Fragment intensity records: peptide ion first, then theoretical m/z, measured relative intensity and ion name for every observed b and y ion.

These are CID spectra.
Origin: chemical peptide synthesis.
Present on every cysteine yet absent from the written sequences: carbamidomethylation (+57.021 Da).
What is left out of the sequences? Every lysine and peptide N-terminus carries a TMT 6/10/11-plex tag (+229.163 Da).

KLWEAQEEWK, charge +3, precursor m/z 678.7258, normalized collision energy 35
[281.681, 1.0] "y(2)^2+"
[294.218, 7.0] "b(1)^2+"
[350.760, 15.0] "b(2)^2+"
[376.276, 39.0] "y(1)"
[443.799, 17.0] "b(3)^2+"
[508.321, 97.0] "b(4)^2+"
[543.839, 45.0] "b(5)^2+"
[562.355, 61.0] "y(2)"
[587.428, 7.0] "b(1)"
[607.869, 100.0] "b(6)^2+"
[672.390, 30.0] "b(7)^2+"
[691.398, 39.0] "y(3)"
[700.512, 4.0] "b(2)"
[736.911, 91.0] "b(8)^2+"
[820.440, 35.0] "y(4)"
[829.951, 22.0] "b(9)^2+"
[886.591, 4.0] "b(3)"
[948.499, 10.0] "y(5)"
[1015.634, 8.0] "b(4)"
[1019.536, 22.0] "y(6)"
[1086.671, 7.0] "b(5)"
[1148.578, 6.0] "y(7)"
[1214.730, 3.0] "b(6)"
[1334.658, 3.0] "y(8)"
[1343.772, 2.0] "b(7)"
[1447.742, 2.0] "y(9)"
[1472.815, 2.0] "b(8)"

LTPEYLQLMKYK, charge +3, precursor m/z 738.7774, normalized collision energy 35
[343.254, 17.3] "b(1)"
[376.276, 14.8] "y(1)"
[444.302, 19.8] "b(2)"
[448.802, 4.9] "y(3)^2+"
[514.322, 12.3] "y(4)^2+"
[539.339, 25.9] "y(2)"
[541.355, 1.2] "b(3)"
[570.864, 16.1] "y(5)^2+"
[634.894, 12.3] "y(6)^2+"
[670.397, 19.8] "b(4)"
[691.436, 7.4] "y(7)^2+"
[772.967, 23.5] "y(8)^2+"
[833.461, 21.0] "b(5)"
[837.489, 4.9] "y(9)^2+"
[838.497, 33.3] "b(10)^2+"
[886.015, 100.0] "y(10)^2+"
[896.597, 16.1] "y(3)"
[920.028, 21.0] "b(11)^2+"
[936.539, 56.8] "y(11)^2+"
[946.545, 8.6] "b(6)"
[1027.637, 22.2] "y(4)"
[1074.603, 7.4] "b(7)"
[1140.722, 9.9] "y(5)"
[1187.687, 4.9] "b(8)"
[1268.780, 3.7] "y(6)"
[1318.728, 3.7] "b(9)"
[1381.864, 1.2] "y(7)"

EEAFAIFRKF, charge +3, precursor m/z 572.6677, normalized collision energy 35
[262.176, 1.0] "y(2)^2+"
[340.226, 2.0] "y(3)^2+"
[359.213, 10.0] "b(1)"
[413.760, 6.0] "y(4)^2+"
[470.303, 3.0] "y(5)^2+"
[488.255, 20.0] "b(2)"
[505.821, 5.0] "y(6)^2+"
[523.344, 100.0] "y(2)"
[559.292, 27.0] "b(3)"
[579.355, 2.0] "y(7)^2+"
[597.329, 13.0] "b(8)^2+"
[614.874, 50.0] "y(8)^2+"
[679.445, 39.0] "y(3)"
[706.361, 35.0] "b(4)"
[775.958, 1.0] "b(9)^2+"
[777.398, 52.0] "b(5)"
[826.514, 3.0] "y(4)"
[890.482, 21.0] "b(6)"
[939.598, 2.0] "y(5)"
[1010.635, 2.0] "y(6)"
[1037.551, 3.0] "b(7)"
[1157.703, 1.0] "y(7)"

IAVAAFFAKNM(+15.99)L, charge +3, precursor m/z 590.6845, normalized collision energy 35
[279.137, 3.8] "y(2)"
[375.723, 3.8] "y(4)^2+"
[393.180, 19.2] "y(3)"
[411.241, 7.7] "y(5)^2+"
[484.775, 19.2] "y(6)^2+"
[513.360, 1.9] "b(3)"
[558.310, 9.6] "y(7)^2+"
[584.397, 1.9] "b(4)"
[655.434, 17.3] "b(5)"
[689.437, 100.0] "b(9)^2+"
[746.458, 32.7] "b(10)^2+"
[750.438, 19.2] "y(4)"
[802.502, 26.9] "b(6)"
[819.976, 7.7] "b(11)^2+"
[821.475, 21.2] "y(5)"
[949.571, 5.8] "b(7)"
[968.544, 3.8] "y(6)"

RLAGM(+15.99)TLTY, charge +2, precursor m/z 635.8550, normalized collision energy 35
[283.129, 14.0] "y(2)"
[386.271, 4.0] "b(1)"
[387.728, 4.0] "b(5)^2+"
[438.252, 10.0] "b(6)^2+"
[494.794, 43.0] "b(7)^2+"
[497.261, 2.0] "y(4)"
[499.355, 6.0] "b(2)"
[545.318, 100.0] "b(8)^2+"
[570.393, 5.0] "b(3)"
[774.449, 2.0] "b(5)"
[875.497, 3.0] "b(6)"
[988.581, 14.0] "b(7)"
[1089.629, 2.0] "b(8)"

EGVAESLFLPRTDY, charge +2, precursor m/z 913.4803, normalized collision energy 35
[359.213, 4.0] "b(1)"
[416.234, 5.0] "b(2)"
[515.303, 9.0] "b(3)"
[586.340, 6.0] "b(4)"
[651.310, 11.0] "y(5)"
[714.906, 4.0] "b(11)^2+"
[715.382, 22.0] "b(5)"
[764.394, 8.0] "y(6)"
[765.430, 5.0] "b(12)^2+"
[802.414, 9.0] "b(6)"
[822.943, 100.0] "b(13)^2+"
[915.498, 4.0] "b(7)"
[1024.546, 3.0] "y(8)"
[1062.567, 19.0] "b(8)"
[1111.578, 14.0] "y(9)"
[1175.651, 18.0] "b(9)"
[1240.621, 4.0] "y(10)"
[1311.658, 10.0] "y(11)"
[1410.726, 2.0] "y(12)"
[1467.748, 7.0] "y(13)"

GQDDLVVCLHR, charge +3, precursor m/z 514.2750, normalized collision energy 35
[175.119, 5.0] "y(1)"
[213.135, 1.0] "y(3)^2+"
[293.150, 8.0] "y(4)^2+"
[312.178, 12.0] "y(2)"
[342.684, 27.0] "y(5)^2+"
[392.218, 10.0] "y(6)^2+"
[415.250, 3.0] "b(2)"
[425.262, 18.0] "y(3)"
[448.760, 16.0] "y(7)^2+"
[506.274, 3.0] "y(8)^2+"
[530.277, 6.0] "b(3)"
[585.293, 60.0] "y(4)"
[645.304, 45.0] "b(4)"
[684.361, 100.0] "y(5)"
[758.388, 70.0] "b(5)"
[783.429, 16.0] "y(6)"
[857.457, 33.0] "b(6)"
[956.525, 6.0] "b(7)"
[1116.556, 1.0] "b(8)"
[1229.640, 1.0] "b(9)"

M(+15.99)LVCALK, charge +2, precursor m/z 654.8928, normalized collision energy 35
[376.276, 52.0] "y(1)"
[377.206, 38.0] "b(1)"
[489.360, 27.0] "y(2)"
[490.290, 27.0] "b(2)"
[560.397, 31.0] "y(3)"
[589.358, 37.0] "b(3)"
[720.428, 100.0] "y(4)"
[749.389, 10.0] "b(4)"
[819.496, 53.0] "y(5)"
[820.426, 32.0] "b(5)"
[932.580, 54.0] "y(6)"
[933.510, 44.0] "b(6)"

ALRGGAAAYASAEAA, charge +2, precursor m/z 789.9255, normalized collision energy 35
[449.277, 1.0] "b(8)^2+"
[530.809, 4.0] "b(9)^2+"
[570.393, 1.0] "b(3)"
[609.843, 10.0] "b(11)^2+"
[645.362, 1.0] "b(12)^2+"
[709.883, 100.0] "b(13)^2+"
[745.402, 79.0] "b(14)^2+"
[755.473, 1.0] "b(6)"
[826.510, 2.0] "b(7)"
[897.547, 4.0] "b(8)"
[1060.610, 4.0] "b(9)"
[1218.679, 3.0] "b(11)"

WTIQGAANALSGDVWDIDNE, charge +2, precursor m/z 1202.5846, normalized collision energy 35
[377.130, 2.0] "y(3)"
[416.250, 3.0] "b(1)"
[490.214, 2.0] "y(4)"
[517.297, 5.0] "b(2)"
[605.241, 9.0] "y(5)"
[630.381, 14.0] "b(3)"
[758.440, 21.0] "b(4)"
[791.321, 21.0] "y(6)"
[815.461, 6.0] "b(5)"
[886.498, 25.0] "b(6)"
[890.389, 8.0] "y(7)"
[957.536, 37.0] "b(7)"
[1005.416, 9.0] "y(8)"
[1062.438, 17.0] "y(9)"
[1071.578, 26.0] "b(8)"
[1142.616, 42.0] "b(9)"
[1149.469, 54.0] "y(10)"
[1255.700, 100.0] "b(10)"
[1262.554, 20.0] "y(11)"
[1333.591, 11.0] "y(12)"
[1342.732, 34.0] "b(11)"
[1399.753, 9.0] "b(12)"
[1447.634, 16.0] "y(13)"
[1514.780, 15.0] "b(13)"
[1518.671, 10.0] "y(14)"
[1589.708, 2.0] "y(15)"
[1613.849, 37.0] "b(14)"
[1646.729, 9.0] "y(16)"
[1774.788, 7.0] "y(17)"
[1799.928, 19.0] "b(15)"
[1887.872, 1.0] "y(18)"
[1914.955, 4.0] "b(16)"
[1988.920, 2.0] "y(19)"

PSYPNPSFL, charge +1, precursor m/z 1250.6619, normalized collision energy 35
[414.255, 25.0] "b(2)"
[463.255, 10.0] "y(4)"
[577.298, 100.0] "y(5)"
[674.351, 20.0] "y(6)"
[788.414, 86.0] "b(5)"
[837.414, 8.0] "y(7)"
[885.467, 4.0] "b(6)"
[972.499, 19.0] "b(7)"
[1119.567, 14.0] "b(8)"

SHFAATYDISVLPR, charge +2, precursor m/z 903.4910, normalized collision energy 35
[272.172, 4.0] "y(2)"
[317.202, 7.0] "b(1)"
[385.256, 4.0] "y(3)"
[400.237, 3.0] "y(7)^2+"
[454.261, 18.0] "b(2)"
[484.324, 2.0] "y(4)"
[561.775, 12.0] "b(8)^2+"
[571.356, 11.0] "y(5)"
[601.330, 19.0] "b(3)"
[618.317, 3.0] "b(9)^2+"
[661.833, 1.0] "b(10)^2+"
[672.367, 19.0] "b(4)"
[684.440, 100.0] "y(6)"
[743.404, 14.0] "b(5)"
[745.394, 3.0] "y(13)^2+"
[799.467, 7.0] "y(7)"
[816.435, 3.0] "b(13)^2+"
[844.451, 6.0] "b(6)"
[962.531, 9.0] "y(8)"
[1007.515, 3.0] "b(7)"
[1063.578, 20.0] "y(9)"
[1122.542, 81.0] "b(8)"
[1134.615, 27.0] "y(10)"
[1205.652, 36.0] "y(11)"
[1235.626, 5.0] "b(9)"
[1322.658, 2.0] "b(10)"
[1352.721, 26.0] "y(12)"
[1421.726, 4.0] "b(11)"
[1489.780, 12.0] "y(13)"
[1534.810, 7.0] "b(12)"
[1631.863, 4.0] "b(13)"